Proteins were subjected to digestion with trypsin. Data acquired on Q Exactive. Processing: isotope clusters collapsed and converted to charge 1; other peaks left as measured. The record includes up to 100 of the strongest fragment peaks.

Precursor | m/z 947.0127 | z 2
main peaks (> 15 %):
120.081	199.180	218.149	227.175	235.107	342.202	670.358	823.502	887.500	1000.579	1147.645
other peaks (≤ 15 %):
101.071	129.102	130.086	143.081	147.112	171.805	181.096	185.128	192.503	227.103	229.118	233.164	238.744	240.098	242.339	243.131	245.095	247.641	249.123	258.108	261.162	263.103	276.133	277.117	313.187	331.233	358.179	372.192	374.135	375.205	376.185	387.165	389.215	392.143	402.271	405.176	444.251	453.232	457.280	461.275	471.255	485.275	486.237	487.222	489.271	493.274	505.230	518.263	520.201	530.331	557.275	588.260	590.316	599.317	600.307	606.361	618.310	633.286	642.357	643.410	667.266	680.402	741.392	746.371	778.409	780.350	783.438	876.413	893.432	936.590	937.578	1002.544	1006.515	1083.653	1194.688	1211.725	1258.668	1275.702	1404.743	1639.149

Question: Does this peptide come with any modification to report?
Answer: Yep: oxidation on M10.

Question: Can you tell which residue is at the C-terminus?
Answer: Lysine, symbol K.

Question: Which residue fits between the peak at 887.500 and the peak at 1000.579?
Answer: Gap of 113.079 observed, consistent with residue mass 113.084 for leucine or isoleucine (L/I).

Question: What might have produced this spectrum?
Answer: LLDFEQFLPM[+15.9949]LQAIAK
Match confidence: 0.99

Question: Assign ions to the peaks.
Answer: 101.071 [imm(Q)]; 120.081 [imm(F)]; 129.102 [y1-H2O]; 130.086 [y1-NH3]; 147.112 [y1]; 185.128 [int AI]; 199.180 [a2]; 218.149 [y2]; 227.175 [b2]; 229.118 [int LD]; 233.164 [int FL-CO]; 235.107 [int DF-CO]; 240.098 [int EQ-H2O]; 245.095 [int PM[+15.9949]]; 249.123 [int FE-CO]; 258.108 [int EQ]; 261.162 [int FL]; 263.103 [int DF]; 276.133 [int QF]; 277.117 [int FE]; 313.187 [int LQA]; 331.233 [y3]; 342.202 [b3]; 358.179 [int LPM[+15.9949]]; 374.135 [int DFE-H2O]; 376.185 [int LDF]; 387.165 [int FEQ-H2O]; 389.215 [int QFL]; 392.143 [int DFE]; 402.271 [y4]; 405.176 [int FEQ]; 444.251 [y8++]; 461.275 [a4]; 471.255 [b4-H2O]; 486.237 [int PM[+15.9949]LQ]; 489.271 [b4]; 505.230 [int LDFE]; 518.263 [int EQFL]; 520.201 [int DFEQ]; 530.331 [y5]; 557.275 [int PM[+15.9949]LQA]; 590.316 [a5]; 600.307 [b5-H2O]; 618.310 [b5]; 643.410 [y6]; 670.358 [int PM[+15.9949]LQAI]; 746.371 [b6]; 823.502 [y8-CH4SO]; 876.413 [b7-NH3]; 887.500 [y8]; 893.432 [b7]; 936.590 [y9-CH4SO]; 1000.579 [y9]; 1006.515 [b8]; 1083.653 [y10-CH4SO]; 1147.645 [y10]; 1258.668 [y11-NH3]; 1275.702 [y11]; 1404.743 [y12]

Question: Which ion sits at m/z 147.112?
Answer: Ion y1 is the peak at m/z 147.112: the last residue (K), charge 1+.

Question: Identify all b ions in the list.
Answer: b2, b3, b4, b5, b6, b7 and b8.

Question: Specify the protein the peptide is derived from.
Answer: Uncharacterized protein isoform X1 (wu:fa98e09, A0A8M9PKL9), residues 122 to 137 (not unique: other genes encoding it, 5).